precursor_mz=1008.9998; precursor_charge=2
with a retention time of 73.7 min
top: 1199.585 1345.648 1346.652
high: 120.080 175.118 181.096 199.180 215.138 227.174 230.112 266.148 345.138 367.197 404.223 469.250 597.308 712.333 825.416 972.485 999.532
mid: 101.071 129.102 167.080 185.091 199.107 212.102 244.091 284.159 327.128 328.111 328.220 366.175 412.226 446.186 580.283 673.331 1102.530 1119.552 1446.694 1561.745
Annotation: 101.07 is imm(Q), 120.08 is imm(F), 129.10 is y1-H2O, 181.10 is internal TP-H2O, 199.11 is internal TP, 199.18 is a2, 212.10 is internal TQ-H2O, 215.14 is internal LT, 227.17 is b2, 230.11 is internal TQ, 244.09 is internal QD, 327.13 is internal TQD-H2O, 328.22 is b3, 345.14 is internal TQD, 412.23 is y3, 446.19 is internal TQDT, 469.25 is y4, 580.28 is y5-NH3, 597.31 is y5, 673.33 is y11++, 712.33 is y6, 825.42 is y7, 972.49 is y8, 1102.53 is y9-NH3, 1119.55 is y9, 1345.65 is y11, 1346.65 is y11 isotope, 1446.69 is y12
Potential peptides: {"ILTQDTPEFFIDQGH[Carbamidomethyl]AK": "75%"}
Measured neutral mass: 2015.985 Da

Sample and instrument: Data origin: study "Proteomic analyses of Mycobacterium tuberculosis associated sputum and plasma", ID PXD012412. Organisms in this study: Mycobacterium tuberculosis and Homo sapiens. Digestion was done with trypsin. The peptide ions were fragmented by HCD; the mass spectrometer was Q Exactive.